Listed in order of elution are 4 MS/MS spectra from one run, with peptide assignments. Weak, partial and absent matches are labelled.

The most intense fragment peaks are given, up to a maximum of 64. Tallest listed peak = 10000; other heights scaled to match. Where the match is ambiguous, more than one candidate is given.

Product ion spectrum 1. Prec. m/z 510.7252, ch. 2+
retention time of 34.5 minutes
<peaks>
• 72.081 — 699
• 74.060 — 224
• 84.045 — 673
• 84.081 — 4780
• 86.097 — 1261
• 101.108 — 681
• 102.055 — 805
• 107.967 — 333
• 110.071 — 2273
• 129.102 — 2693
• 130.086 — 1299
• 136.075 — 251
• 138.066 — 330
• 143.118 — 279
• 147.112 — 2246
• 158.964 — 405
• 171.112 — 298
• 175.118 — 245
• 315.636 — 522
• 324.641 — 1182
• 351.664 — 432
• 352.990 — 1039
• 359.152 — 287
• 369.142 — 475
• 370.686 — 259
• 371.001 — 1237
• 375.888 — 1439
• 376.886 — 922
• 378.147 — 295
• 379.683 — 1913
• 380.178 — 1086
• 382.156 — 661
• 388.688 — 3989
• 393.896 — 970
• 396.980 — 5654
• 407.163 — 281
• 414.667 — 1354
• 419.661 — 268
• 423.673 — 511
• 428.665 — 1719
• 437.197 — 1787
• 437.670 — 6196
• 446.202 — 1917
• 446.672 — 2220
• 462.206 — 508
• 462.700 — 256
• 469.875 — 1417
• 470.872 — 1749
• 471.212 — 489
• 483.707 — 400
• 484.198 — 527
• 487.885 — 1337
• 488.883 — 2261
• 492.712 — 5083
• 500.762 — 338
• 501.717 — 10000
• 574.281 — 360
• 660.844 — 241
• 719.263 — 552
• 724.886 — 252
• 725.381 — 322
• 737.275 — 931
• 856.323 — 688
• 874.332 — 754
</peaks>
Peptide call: no reliable match

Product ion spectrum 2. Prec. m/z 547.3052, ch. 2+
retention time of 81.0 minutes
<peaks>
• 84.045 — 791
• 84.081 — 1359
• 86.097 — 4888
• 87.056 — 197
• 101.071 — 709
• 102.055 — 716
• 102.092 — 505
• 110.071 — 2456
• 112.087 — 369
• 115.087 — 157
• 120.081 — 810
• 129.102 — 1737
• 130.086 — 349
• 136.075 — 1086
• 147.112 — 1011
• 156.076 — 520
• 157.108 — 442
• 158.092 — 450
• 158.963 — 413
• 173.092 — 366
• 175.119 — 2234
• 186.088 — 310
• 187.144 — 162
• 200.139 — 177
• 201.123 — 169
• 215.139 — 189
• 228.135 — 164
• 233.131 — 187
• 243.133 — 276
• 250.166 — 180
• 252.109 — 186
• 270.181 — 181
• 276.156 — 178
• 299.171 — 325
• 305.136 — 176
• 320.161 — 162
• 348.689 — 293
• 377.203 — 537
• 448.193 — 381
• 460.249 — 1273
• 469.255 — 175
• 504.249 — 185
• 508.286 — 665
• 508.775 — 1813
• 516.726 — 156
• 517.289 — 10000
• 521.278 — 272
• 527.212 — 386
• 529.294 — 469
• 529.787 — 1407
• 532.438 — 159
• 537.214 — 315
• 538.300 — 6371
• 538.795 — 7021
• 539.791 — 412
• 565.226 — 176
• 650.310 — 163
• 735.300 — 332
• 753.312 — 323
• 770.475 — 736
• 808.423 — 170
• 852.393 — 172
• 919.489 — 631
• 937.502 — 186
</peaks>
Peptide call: unassigned

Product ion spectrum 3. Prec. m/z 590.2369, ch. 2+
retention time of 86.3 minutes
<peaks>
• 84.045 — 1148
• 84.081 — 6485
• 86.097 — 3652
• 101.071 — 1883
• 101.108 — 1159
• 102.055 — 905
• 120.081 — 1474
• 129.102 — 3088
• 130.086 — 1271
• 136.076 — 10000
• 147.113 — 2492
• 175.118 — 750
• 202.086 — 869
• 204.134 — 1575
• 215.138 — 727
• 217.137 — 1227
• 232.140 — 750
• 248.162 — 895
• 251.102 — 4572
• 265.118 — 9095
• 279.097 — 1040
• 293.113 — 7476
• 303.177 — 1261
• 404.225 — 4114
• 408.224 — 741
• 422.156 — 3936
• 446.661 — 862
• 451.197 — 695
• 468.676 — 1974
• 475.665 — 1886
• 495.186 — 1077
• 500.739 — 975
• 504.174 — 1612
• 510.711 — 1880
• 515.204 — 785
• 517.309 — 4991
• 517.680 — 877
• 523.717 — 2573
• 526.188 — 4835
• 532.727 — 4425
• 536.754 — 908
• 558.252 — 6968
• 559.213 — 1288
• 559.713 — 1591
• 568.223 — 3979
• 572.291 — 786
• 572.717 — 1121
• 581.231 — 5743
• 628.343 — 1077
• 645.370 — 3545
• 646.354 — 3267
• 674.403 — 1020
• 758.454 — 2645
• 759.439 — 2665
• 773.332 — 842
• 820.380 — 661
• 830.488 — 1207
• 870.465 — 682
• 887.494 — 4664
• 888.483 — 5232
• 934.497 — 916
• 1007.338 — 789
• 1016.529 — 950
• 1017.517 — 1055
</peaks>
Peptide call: DYQELMNTK and a calcium ion in place of two protons (+37.947 Da), position not fixed by the fragments
Confidence: tentative, 55%
Close rivals: -
Explained peaks:
<peaks>
• 84.045 — 1148 <immonium Q-NH3>
• 84.081 — 6485 <immonium K-NH3>
• 86.097 — 3652 <immonium L/I>
• 101.071 — 1883 <immonium Q>
• 101.108 — 1159 <immonium K>
• 102.055 — 905 <n/a>
• 120.081 — 1474 <n/a>
• 129.102 — 3088 <y(1)-H2O+>
• 130.086 — 1271 <y(1)-NH3+>
• 136.076 — 10000 <immonium Y>
• 147.113 — 2492 <y(1)+>
• 175.118 — 750 <n/a>
• 202.086 — 869 <n/a>
• 204.134 — 1575 <n/a>
• 215.138 — 727 <n/a>
• 217.137 — 1227 <n/a>
• 232.140 — 750 <n/a>
• 248.162 — 895 <y(2)+>
• 251.102 — 4572 <a(2)+>
• 265.118 — 9095 <n/a>
• 279.097 — 1040 <b(2)+>
• 293.113 — 7476 <n/a>
• 303.177 — 1261 <n/a>
• 404.225 — 4114 <n/a>
• 408.224 — 741 <n/a>
• 422.156 — 3936 <n/a>
• 446.661 — 862 <n/a>
• 451.197 — 695 <y(7)++>
• 468.676 — 1974 <n/a>
• 475.665 — 1886 <n/a>
• 495.186 — 1077 <n/a>
• 500.739 — 975 <n/a>
• 504.174 — 1612 <n/a>
• 510.711 — 1880 <n/a>
• 515.204 — 785 <n/a>
• 517.309 — 4991 <n/a>
• 517.680 — 877 <n/a>
• 523.717 — 2573 <y(8)-H2O++>
• 526.188 — 4835 <n/a>
• 532.727 — 4425 <y(8)++>
• 536.754 — 908 <n/a>
• 558.252 — 6968 <n/a>
• 559.213 — 1288 <n/a>
• 559.713 — 1591 <n/a>
• 568.223 — 3979 <n/a>
• 572.291 — 786 <n/a>
• 572.717 — 1121 <n/a>
• 581.231 — 5743 <p-H2O++>
• 628.343 — 1077 <n/a>
• 645.370 — 3545 <n/a>
• 646.354 — 3267 <n/a>
• 674.403 — 1020 <n/a>
• 758.454 — 2645 <n/a>
• 759.439 — 2665 <n/a>
• 773.332 — 842 <y(6)+>
• 820.380 — 661 <n/a>
• 830.488 — 1207 <n/a>
• 870.465 — 682 <n/a>
• 887.494 — 4664 <n/a>
• 888.483 — 5232 <n/a>
• 934.497 — 916 <n/a>
• 1007.338 — 789 <n/a>
• 1016.529 — 950 <n/a>
• 1017.517 — 1055 <n/a>
</peaks>

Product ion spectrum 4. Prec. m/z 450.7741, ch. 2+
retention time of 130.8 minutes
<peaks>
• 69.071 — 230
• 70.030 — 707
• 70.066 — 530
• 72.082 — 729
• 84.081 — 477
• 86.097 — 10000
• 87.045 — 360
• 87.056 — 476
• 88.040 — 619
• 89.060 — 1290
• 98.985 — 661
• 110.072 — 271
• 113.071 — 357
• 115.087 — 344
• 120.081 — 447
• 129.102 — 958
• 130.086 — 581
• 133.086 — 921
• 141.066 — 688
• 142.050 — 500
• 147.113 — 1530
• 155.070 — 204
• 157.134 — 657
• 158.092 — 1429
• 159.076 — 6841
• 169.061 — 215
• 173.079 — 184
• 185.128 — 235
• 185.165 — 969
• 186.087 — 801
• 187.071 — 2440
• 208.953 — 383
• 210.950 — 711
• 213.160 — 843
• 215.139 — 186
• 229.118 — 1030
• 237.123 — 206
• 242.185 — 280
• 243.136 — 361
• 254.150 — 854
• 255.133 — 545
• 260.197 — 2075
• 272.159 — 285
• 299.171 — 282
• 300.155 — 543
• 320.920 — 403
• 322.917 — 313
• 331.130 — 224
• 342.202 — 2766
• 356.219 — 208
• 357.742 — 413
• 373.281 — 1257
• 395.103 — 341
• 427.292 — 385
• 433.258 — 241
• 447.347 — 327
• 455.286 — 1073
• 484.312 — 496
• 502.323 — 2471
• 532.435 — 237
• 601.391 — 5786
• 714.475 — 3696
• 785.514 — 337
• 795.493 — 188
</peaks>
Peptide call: N(+0.98)AIVEILK
Confidence: confident, 99%
Close rivals: -
PTMs: deamidation on N1; Precursor error: +1.0 ppm; Share of listed intensity explained: 76%; Bonds covered: 7 of 7; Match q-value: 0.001
Explained peaks:
<peaks>
• 69.071 — 230 <n/a>
• 70.030 — 707 <n/a>
• 70.066 — 530 <n/a>
• 72.082 — 729 <immonium V>
• 84.081 — 477 <immonium K-NH3>
• 86.097 — 10000 <immonium L/I>
• 87.045 — 360 <n/a>
• 87.056 — 476 <n/a>
• 88.040 — 619 <a(1)+>
• 89.060 — 1290 <n/a>
• 98.985 — 661 <n/a>
• 110.072 — 271 <n/a>
• 113.071 — 357 <n/a>
• 115.087 — 344 <n/a>
• 120.081 — 447 <n/a>
• 129.102 — 958 <y(1)-H2O+>
• 130.086 — 581 <y(1)-NH3+>
• 133.086 — 921 <n/a>
• 141.066 — 688 <n/a>
• 142.050 — 500 <n/a>
• 147.113 — 1530 <y(1)+>
• 155.070 — 204 <n/a>
• 157.134 — 657 <int AI-CO>
• 158.092 — 1429 <n/a>
• 159.076 — 6841 <a(2)+>
• 169.061 — 215 <b(2)-H2O+>
• 173.079 — 184 <n/a>
• 185.128 — 235 <int AI>
• 185.165 — 969 <int IV-CO>
• 186.087 — 801 <n/a>
• 187.071 — 2440 <b(2)+>
• 208.953 — 383 <n/a>
• 210.950 — 711 <n/a>
• 213.160 — 843 <int IV>
• 215.139 — 186 <int EI-CO>
• 229.118 — 1030 <int VE>
• 237.123 — 206 <n/a>
• 242.185 — 280 <y(2)-H2O+>
• 243.136 — 361 <int EI>
• 254.150 — 854 <n/a>
• 255.133 — 545 <n/a>
• 260.197 — 2075 <y(2)+>
• 272.159 — 285 <a(3)+>
• 299.171 — 282 <n/a>
• 300.155 — 543 <b(3)+>
• 320.920 — 403 <n/a>
• 322.917 — 313 <n/a>
• 331.130 — 224 <n/a>
• 342.202 — 2766 <int IVE>
• 356.219 — 208 <int EIL>
• 357.742 — 413 <y(6)++>
• 373.281 — 1257 <y(3)+>
• 395.103 — 341 <n/a>
• 427.292 — 385 <n/a>
• 433.258 — 241 <n/a>
• 447.347 — 327 <n/a>
• 455.286 — 1073 <int IVEI>
• 484.312 — 496 <y(4)-H2O+>
• 502.323 — 2471 <y(4)+>
• 532.435 — 237 <n/a>
• 601.391 — 5786 <y(5)+>
• 714.475 — 3696 <y(6)+>
• 785.514 — 337 <y(7)+>
• 795.493 — 188 <n/a>
</peaks>

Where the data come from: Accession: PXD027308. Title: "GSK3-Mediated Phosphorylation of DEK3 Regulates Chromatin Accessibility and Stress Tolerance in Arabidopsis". The analysed material came from Arabidopsis thaliana. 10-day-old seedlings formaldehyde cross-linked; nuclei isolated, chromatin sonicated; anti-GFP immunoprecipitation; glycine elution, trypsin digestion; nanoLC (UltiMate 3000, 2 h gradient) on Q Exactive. Conditions of this sample: material: seedling nuclei; time: 10 days old; genotype: DEK3-GFP wild type; treatment: GFP immunoprecipitation; extract: anti-GFP pull-down of cross-linked nuclear extract. Digestion was done with trypsin. Measured on Q Exactive (HCD).